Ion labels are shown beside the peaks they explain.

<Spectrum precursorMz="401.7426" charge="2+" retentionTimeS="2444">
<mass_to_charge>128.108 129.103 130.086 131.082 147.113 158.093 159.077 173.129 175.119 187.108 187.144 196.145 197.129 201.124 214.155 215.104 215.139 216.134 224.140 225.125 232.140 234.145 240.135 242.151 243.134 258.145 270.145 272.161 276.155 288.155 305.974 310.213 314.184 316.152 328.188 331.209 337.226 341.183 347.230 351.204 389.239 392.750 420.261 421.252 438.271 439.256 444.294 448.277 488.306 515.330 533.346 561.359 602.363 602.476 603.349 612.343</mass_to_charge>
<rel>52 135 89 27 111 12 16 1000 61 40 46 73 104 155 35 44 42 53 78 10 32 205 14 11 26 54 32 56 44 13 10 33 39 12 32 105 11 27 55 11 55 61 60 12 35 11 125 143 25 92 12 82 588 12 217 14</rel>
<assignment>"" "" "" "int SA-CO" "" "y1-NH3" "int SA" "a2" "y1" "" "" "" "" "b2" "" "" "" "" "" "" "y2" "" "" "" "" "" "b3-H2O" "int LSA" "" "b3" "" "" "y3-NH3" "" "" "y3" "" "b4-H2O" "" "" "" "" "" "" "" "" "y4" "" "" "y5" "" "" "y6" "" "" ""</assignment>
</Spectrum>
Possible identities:
1. SLSAIVGR, probability 99%
Mods: none
Formula: C34H63N11O11
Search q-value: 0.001
Organism: Clostridioides difficile
Precursor neutral mass: 801.471 Da
Order not shown by the fragments: S1-L2

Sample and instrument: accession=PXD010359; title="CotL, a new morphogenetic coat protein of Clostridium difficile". Source species: Clostridioides difficile 630. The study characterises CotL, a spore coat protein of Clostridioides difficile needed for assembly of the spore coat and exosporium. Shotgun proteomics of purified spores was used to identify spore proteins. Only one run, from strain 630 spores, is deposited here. Experimental condition: strain: 630; material: spores; extract: total spore proteins, urea 8 M. Peptides were produced with trypsin as the protease. Instrument: Q Exactive HF (fragmentation by HCD).